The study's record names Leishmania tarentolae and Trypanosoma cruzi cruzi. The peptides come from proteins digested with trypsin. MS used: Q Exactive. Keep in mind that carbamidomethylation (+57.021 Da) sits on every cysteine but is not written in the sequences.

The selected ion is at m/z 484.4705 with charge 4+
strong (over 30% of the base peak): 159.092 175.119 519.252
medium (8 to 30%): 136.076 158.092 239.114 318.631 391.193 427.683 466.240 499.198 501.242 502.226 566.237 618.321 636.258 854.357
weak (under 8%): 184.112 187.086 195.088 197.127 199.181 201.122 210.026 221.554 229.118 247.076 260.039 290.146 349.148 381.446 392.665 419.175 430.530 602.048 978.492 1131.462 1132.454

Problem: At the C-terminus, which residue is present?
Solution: R (arginine).

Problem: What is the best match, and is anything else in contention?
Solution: HTMEHFAYNWVQTDR (high, 99%)

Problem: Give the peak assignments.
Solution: 136.08: imm(Y), 158.09: y1-NH3, 159.09: imm(W), 175.12: y1, 239.11: b2, 290.15: y2, 318.63: b5²⁺, 349.15: AYN internal, 391.19: y3, 427.68: b7²⁺, 499.20: b4, 501.24: y4-H2O, 502.23: y4-NH3, 519.25: y4, 566.24: b9²⁺, 618.32: y5, 636.26: b5, 854.36: b7, 1131.46: b9

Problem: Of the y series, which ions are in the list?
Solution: y1, y2, y3, y4 and y5.